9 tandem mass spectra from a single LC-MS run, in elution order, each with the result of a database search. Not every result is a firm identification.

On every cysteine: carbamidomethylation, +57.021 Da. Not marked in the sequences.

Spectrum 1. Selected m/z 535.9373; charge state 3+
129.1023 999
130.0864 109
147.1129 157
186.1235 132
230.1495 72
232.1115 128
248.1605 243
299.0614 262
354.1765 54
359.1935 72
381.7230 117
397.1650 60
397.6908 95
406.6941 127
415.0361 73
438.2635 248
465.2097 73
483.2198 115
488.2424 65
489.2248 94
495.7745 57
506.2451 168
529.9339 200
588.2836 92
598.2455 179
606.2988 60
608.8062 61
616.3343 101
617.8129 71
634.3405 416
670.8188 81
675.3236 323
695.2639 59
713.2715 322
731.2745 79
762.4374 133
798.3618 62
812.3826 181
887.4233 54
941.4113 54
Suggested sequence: EGDAKWVLTGTWDK
Confidence: toss-up
Lower-ranked matches: TKEWLDNLDDKTK, long shot
More than one peptide fits the precursor and some of the fragments.
Interpreted peaks for the leading candidate:
- 147.1129: y1 +K
- 606.2988: y5
- 354.1765: y6^2+ +T
- 129.1023: y1-H2O
- 130.0864: y1-NH3
- 588.2836: y5-H2O
- 483.2198: b5-H2O
- 529.9339: prec-H2O^3+

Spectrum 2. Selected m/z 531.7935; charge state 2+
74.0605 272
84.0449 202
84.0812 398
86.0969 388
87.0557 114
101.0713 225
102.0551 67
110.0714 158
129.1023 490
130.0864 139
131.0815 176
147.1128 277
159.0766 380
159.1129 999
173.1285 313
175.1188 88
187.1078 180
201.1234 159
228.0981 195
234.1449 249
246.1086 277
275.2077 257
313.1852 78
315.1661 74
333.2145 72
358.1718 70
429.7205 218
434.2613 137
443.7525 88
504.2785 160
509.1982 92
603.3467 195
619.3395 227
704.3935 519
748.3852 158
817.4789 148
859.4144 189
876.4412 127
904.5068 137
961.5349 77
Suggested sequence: TGSLTVNDKK
Confidence: near certain
Lower-ranked matches: -
PTMs: none | Share of listed intensity explained: 60% | Order taken from the database: N7-D8
Interpreted peaks:
- 147.1128: y1 +K
- 275.2077: y2 +K
- 504.2785: y4 +ND
- 603.3467: y5 +V
- 704.3935: y6 +T
- 817.4789: y7 +L
- 904.5068: y8 +S
- 961.5349: y9 +G
- 159.0766: b2 +TG
- 246.1086: b3 +S
- 129.1023: y1-H2O
- 130.0864: y1-NH3
- 443.7525: y8-H2O^2+
- 228.0981: b3-H2O
- 74.0605: a1
- 131.0815: a2
- 173.1285: int. SL-CO
- 201.1234: int. SL
- 315.1661: int. TVN
- 358.1718: int. NDK
- 84.0812: imm. K-NH3
- 86.0969: imm. L/I
- 87.0557: imm. N

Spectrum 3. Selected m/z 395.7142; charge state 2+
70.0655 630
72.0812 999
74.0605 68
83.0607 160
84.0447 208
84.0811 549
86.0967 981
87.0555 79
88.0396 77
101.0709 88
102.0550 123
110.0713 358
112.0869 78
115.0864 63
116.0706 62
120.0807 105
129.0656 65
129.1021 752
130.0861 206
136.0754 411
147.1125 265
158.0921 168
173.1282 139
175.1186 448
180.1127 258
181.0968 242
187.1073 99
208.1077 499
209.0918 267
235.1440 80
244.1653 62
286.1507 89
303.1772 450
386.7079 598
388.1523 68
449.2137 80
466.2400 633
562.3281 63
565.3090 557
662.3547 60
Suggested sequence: QPVYGAR
Confidence: near certain
Lower-ranked matches: -
PTMs: none | Share of listed intensity explained: 57% | Order taken from the database: G5-A6
Interpreted peaks:
- 175.1186: y1 +R
- 303.1772: y3 +GA
- 466.2400: y4 +Y
- 565.3090: y5 +V
- 662.3547: y6 +P
- 158.0921: y1-NH3
- 286.1507: y3-NH3
- 449.2137: y4-NH3
- 208.1077: b2-H2O
- 209.0918: b2-NH3
- 101.0709: a1
- 386.7079: prec-H2O^2+
- 129.0656: int. GA
- 70.0655: imm. P
- 72.0812: imm. V
- 84.0447: imm. Q-NH3
- 112.0869: imm. R-NH3
- 136.0754: imm. Y

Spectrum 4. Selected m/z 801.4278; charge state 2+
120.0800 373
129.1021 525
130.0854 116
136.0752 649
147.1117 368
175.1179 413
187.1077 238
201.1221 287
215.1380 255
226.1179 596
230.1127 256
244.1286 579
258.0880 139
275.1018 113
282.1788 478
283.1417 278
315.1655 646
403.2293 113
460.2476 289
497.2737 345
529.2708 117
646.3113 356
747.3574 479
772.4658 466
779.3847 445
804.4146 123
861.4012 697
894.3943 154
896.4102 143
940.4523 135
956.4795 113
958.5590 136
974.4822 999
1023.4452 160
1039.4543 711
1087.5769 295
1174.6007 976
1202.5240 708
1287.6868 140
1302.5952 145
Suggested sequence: GSVAISILNTGEGGAGAK
Confidence: near certain
Lower-ranked matches: -
PTMs: none | Share of listed intensity explained: 56% | Order taken from the database: G1-V3, G11-E12, G14-A17
Interpreted peaks:
- 147.1117: y1 +K
- 403.2293: y5
- 460.2476: y6 +G
- 646.3113: y8 +GE
- 747.3574: y9 +T
- 861.4012: y10 +N
- 974.4822: y11 +L
- 1087.5769: y12 +I
- 1174.6007: y13 +S
- 1287.6868: y14 +I
- 244.1286: b3 +GSV
- 315.1655: b4 +A
- 129.1021: y1-H2O
- 130.0854: y1-NH3
- 201.1221: y2-NH3
- 956.4795: y11-H2O
- 226.1179: b3-H2O
- 497.2737: b6-H2O
- 187.1077: int. SV

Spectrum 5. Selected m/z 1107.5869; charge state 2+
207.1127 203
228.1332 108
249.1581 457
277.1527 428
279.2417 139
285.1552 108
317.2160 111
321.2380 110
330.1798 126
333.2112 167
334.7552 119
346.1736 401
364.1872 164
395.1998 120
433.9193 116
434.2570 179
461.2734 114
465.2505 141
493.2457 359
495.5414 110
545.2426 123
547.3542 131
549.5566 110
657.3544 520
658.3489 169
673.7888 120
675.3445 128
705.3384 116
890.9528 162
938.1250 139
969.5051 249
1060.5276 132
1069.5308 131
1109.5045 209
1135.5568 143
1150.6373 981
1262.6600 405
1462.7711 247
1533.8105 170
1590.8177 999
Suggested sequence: YLSFIGASIKDDDNKLTVSK
Confidence: very likely
Lower-ranked matches: -
PTMs: none | Share of listed intensity explained: 51% | Order taken from the database: Y1-L2, F4-I5, S8-I9, K10-K15, V18-K20
Interpreted peaks:
- 333.2112: y3 +VSK
- 434.2570: y4 +T
- 547.3542: y5 +L
- 1262.6600: y11
- 1462.7711: y13 +SI
- 1533.8105: y14 +A
- 1590.8177: y15 +G
- 969.5051: y18^2+ +SFI
- 277.1527: b2 +YL
- 364.1872: b3 +S
- 890.9528: b16^2+
- 346.1736: b3-H2O
- 493.2457: b4-H2O
- 249.1581: a2
- 461.2734: int. LSFI

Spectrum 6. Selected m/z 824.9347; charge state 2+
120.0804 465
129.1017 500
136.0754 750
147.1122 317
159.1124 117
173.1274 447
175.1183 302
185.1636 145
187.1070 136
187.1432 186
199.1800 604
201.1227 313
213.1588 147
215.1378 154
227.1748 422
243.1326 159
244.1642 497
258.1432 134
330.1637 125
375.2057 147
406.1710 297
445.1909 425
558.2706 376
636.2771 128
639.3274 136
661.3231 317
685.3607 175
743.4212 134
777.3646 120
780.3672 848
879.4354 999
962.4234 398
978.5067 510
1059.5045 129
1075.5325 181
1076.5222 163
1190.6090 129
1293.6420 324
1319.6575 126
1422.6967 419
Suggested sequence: ILESDLVVGGYQMPK
Confidence: near certain
Lower-ranked matches: -
PTMs: none | Share of listed intensity explained: 66% | Order taken from the database: S4-D5, G9-Q12
Interpreted peaks:
- 147.1122: y1 +K
- 244.1642: y2 +P
- 375.2057: y3 +M
- 780.3672: y7
- 879.4354: y8 +V
- 978.5067: y9 +V
- 1293.6420: y12 +SDL
- 1422.6967: y13 +E
- 227.1748: b2 +IL
- 558.2706: b5 +ESD
- 129.1017: y1-H2O
- 199.1800: a2
- 185.1636: int. LV-CO
- 213.1588: int. LV
- 215.1378: int. LE-CO
- 243.1326: int. LE
- 330.1637: int. LES
- 406.1710: int. GGYQ
- 445.1909: int. LESD
- 136.0754: imm. Y

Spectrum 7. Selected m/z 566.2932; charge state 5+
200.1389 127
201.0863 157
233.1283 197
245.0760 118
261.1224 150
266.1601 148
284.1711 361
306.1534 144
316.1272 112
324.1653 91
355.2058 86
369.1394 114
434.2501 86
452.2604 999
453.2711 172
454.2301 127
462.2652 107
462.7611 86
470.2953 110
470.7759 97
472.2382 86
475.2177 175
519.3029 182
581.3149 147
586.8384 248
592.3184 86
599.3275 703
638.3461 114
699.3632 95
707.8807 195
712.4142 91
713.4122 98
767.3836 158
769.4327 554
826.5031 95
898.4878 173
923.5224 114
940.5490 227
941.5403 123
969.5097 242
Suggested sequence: KIIDKDINPYVDEWEAEGIFPAHK
Confidence: near certain
Lower-ranked matches: -
PTMs: none | Share of listed intensity explained: 84% | Order taken from the database: K1-D4, Y10-D12, E13-E15, H23-K24
Interpreted peaks:
- 284.1711: y2 +HK
- 355.2058: y3 +A
- 452.2604: y4 +P
- 599.3275: y5 +F
- 712.4142: y6 +I
- 769.4327: y7 +G
- 898.4878: y8 +E
- 969.5097: y9 +A
- 470.2953: b4
- 200.1389: b5^3+ +K
- 713.4122: b6 +D
- 826.5031: b7 +I
- 940.5490: b8 +N
- 470.7759: b8^2+
- 519.3029: b9^2+ +P
- 707.8807: b12^2+ +YVD
- 266.1601: y2-H2O
- 434.2501: y4-H2O
- 453.2711: b4-NH3
- 923.5224: b8-NH3
- 462.2652: b8-NH3^2+
- 592.3184: b10-NH3^2+
- 699.3632: b12-NH3^2+
- 201.0863: int. EA
- 233.1283: int. PY-CO
- 245.0760: int. DE
- 261.1224: int. PY
- 306.1534: int. PAH
- 316.1272: int. EW
- 472.2382: int. IDKD
- 475.2177: int. PYVD

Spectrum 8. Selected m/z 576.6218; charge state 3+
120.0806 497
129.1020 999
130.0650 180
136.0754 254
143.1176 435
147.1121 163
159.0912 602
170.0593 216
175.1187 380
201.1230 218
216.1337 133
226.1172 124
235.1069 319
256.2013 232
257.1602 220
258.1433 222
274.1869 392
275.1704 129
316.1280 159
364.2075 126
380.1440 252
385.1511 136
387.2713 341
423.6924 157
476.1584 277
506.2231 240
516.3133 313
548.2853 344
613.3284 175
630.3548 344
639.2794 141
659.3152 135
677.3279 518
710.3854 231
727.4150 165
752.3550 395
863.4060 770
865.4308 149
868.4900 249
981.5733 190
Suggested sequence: MKYTDLIWECIQK
Confidence: near certain
Lower-ranked matches: -
PTMs: only the fixed ones | Share of listed intensity explained: 45% | Order taken from the database: M1-D5, C10-I11
Interpreted peaks:
- 147.1121: y1 +K
- 275.1704: y2 +Q
- 548.2853: y4 +CI
- 677.3279: y5 +E
- 863.4060: y6 +W
- 639.2794: b5
- 129.1020: y1-H2O
- 257.1602: y2-H2O
- 258.1433: y2-NH3
- 659.3152: y5-H2O
- 423.6924: y6-NH3^2+
- 380.1440: int. YTD
- 476.1584: int. WEC
- 136.0754: imm. Y
- 159.0912: imm. W

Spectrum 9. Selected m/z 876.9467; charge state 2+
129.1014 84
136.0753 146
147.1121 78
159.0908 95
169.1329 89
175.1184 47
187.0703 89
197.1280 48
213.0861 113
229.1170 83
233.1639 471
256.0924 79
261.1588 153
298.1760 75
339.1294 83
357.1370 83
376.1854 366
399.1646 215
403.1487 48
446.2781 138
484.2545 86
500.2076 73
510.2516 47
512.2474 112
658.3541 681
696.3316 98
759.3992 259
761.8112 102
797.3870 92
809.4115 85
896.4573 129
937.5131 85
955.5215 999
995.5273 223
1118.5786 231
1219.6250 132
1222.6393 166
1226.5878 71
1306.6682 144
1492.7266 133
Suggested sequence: FIDASTYPVTPDWIK
Confidence: near certain
Lower-ranked matches: -
PTMs: none | Share of listed intensity explained: 79% | Order taken from the database: F1-I2, P8-V9, P11-D12, W13-I14
Interpreted peaks:
- 147.1121: y1 +K
- 446.2781: y3 +WI
- 658.3541: y5 +PD
- 759.3992: y6 +T
- 955.5215: y8 +PV
- 1118.5786: y9 +Y
- 1219.6250: y10 +T
- 1306.6682: y11 +S
- 1492.7266: y13 +DA
- 261.1588: b2 +FI
- 376.1854: b3 +D
- 129.1014: y1-H2O
- 937.5131: y8-H2O
- 233.1639: a2
- 169.1329: int. PV-CO
- 187.0703: int. DA
- 197.1280: int. PV
- 213.0861: int. PD
- 229.1170: int. ID
- 298.1760: int. PVT
- 399.1646: int. PDW
- 510.2516: int. PVTPD
- 512.2474: int. PDWI
- 696.3316: int. PVTPDW
- 136.0753: imm. Y
- 159.0908: imm. W

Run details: Sample species: Mytilus edulis. Experimental condition: material: digestive gland mitochondria; extract: phosphoprotein enrichment; treatment: hypoxia-reoxygenation (10 min anoxia, 15 min reoxygenation). Proteins were digested with trypsin. Data acquired on Q Exactive.